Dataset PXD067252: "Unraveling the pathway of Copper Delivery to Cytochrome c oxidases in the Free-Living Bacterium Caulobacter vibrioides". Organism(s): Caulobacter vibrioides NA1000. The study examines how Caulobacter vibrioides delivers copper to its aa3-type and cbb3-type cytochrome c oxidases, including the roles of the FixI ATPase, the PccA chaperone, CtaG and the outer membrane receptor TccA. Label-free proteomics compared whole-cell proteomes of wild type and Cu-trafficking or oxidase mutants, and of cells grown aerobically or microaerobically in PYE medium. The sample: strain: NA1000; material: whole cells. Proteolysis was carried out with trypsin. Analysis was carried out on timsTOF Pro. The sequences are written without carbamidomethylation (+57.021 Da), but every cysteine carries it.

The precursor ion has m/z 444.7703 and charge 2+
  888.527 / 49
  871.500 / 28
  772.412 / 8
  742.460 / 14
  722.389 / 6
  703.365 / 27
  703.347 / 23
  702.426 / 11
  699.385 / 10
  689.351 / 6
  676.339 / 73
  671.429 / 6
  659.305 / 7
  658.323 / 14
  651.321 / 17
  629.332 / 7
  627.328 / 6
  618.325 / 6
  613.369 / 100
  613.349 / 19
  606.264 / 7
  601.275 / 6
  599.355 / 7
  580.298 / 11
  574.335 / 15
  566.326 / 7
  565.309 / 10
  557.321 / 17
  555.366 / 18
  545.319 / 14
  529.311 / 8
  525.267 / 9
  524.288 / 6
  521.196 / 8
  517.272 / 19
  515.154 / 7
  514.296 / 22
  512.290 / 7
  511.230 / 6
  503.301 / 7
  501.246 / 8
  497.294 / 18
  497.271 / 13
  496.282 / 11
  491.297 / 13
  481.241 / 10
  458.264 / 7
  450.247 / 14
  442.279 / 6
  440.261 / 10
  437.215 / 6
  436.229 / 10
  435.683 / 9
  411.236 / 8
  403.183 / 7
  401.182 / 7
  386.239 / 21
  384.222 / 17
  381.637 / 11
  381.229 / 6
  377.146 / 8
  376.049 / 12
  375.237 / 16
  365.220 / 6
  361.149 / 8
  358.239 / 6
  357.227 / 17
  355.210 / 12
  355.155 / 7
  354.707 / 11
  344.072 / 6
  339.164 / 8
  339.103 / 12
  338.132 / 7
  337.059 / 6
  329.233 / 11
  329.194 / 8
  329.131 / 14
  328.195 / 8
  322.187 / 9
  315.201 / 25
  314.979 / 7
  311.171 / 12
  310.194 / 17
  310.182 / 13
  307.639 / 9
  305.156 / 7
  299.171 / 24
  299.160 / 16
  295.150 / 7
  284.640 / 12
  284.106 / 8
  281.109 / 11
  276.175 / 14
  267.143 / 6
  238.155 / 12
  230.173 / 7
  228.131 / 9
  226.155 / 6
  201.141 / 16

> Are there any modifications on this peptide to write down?
Nope.

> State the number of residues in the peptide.
The peptide has 8 residues.

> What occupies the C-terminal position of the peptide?
Alanine, symbol A.

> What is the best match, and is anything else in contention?
FKVQAKPA (0.98)

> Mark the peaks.
y3 315.201
y4 386.239
y5 514.296
y6 613.369
b2 276.175
b3 375.237
b4 503.301
b5 574.335
b6 702.426
y5-NH3 497.271
b3-H2O 357.227
prec 888.527
VQA internal 299.171
QAK internal 328.195

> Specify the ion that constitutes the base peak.
At m/z 613.369 the ion is y6, which denotes the last 6 residues (VQAKPA), charge 1+.

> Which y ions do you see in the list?
y3, y4, y5 and y6.